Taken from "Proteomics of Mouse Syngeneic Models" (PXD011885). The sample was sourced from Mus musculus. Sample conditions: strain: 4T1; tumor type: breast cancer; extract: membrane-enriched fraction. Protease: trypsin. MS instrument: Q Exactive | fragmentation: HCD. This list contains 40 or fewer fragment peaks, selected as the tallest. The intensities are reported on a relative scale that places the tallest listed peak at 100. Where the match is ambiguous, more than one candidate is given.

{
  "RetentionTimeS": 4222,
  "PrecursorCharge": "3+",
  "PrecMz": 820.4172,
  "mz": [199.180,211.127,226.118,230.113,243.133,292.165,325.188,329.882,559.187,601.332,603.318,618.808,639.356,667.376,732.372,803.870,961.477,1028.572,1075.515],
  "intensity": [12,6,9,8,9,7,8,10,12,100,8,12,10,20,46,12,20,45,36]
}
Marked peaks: 601.332 is y5; 732.372 is y6 +M; 961.477 is y8 +TQ; 1075.515 is y9 +N; 667.376 is b7; 292.165 is y5-H2O^2; 325.188 is b3-H2O; 226.118 is int(PQ); 230.113 is int(TQ)
Ranking:
* VDKGPAVGIYNGNVNTQMPQTQK - 60%
Observed mass: 2458.230 Da